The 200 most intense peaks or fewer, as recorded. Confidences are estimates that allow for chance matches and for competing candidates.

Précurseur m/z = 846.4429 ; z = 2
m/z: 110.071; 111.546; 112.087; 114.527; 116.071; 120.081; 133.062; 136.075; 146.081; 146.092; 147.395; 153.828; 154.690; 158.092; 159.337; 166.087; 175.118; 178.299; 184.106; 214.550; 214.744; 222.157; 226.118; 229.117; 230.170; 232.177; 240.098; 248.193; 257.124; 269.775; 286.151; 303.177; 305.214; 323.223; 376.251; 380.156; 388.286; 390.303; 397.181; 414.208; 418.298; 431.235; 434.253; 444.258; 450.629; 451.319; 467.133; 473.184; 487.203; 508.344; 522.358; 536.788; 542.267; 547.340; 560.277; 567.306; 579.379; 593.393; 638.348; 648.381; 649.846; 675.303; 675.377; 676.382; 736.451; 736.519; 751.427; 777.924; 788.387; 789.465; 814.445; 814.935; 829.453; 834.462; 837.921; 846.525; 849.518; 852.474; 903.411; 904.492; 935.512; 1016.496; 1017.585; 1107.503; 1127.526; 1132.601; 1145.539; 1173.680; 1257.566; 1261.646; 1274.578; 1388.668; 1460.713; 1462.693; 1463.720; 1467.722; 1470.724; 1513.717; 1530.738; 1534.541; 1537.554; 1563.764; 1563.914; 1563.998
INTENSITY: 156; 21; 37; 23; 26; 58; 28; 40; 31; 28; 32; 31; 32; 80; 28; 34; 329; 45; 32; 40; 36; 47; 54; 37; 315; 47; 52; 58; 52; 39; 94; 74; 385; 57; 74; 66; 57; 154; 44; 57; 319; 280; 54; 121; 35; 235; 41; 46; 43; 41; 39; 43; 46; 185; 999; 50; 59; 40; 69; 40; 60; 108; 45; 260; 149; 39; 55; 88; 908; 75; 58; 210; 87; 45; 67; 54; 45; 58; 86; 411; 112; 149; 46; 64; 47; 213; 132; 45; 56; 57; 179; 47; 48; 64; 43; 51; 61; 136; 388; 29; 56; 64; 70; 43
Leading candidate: (+304.21)-LEELDLDEQQR
Reliability: near certain, 99%
PTMs: a TMTpro tag on the N-terminus
Molecular formula: C65[13C]7H119N17[15N]2O27
Mass error: +0.8 ppm
Explained intensity: 56%
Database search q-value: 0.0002
Protein's organism: Mus musculus
Measured neutral mass: 1690.871 Da
Order not fixed by the main ion series: none
Interpreted peaks: y1 = 175.118, y2 = 303.177, y3 = 431.235, y4 = 560.277, y5 = 675.303, y6 = 788.387, y7 = 903.411, y8 = 1016.496, y9 = 1145.539, y10 = 1274.578, b1 = 418.298, b2 = 547.340, b3 = 676.382, b4 = 789.465, b5 = 904.492, b6 = 1017.585, b7 = 1132.601, b8 = 1261.646, y1-NH3 = 158.092, y2-NH3 = 286.151, y3-NH3 = 414.208, y4-H2O = 542.267, y9-H2O = 1127.526, y10-NH3 = 1257.566, a1 = 390.303, a3 = 648.381, prec-NH3^2+ = 837.921, internal LD = 229.117, internal QQ = 257.124, internal DLDE = 473.184, internal EELD = 487.203, Imm-R-NH3 = 112.087, cleaved tag = 305.214

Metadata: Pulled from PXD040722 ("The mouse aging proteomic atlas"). Derived from Mus musculus. Recorded for this sample: strain: C57BL/6J; genotype: wild type; mixed in run: ages 6, 15, 24 and 30 months. Digestion was done with trypsin. The mass spectrometer was Orbitrap Fusion Lumos.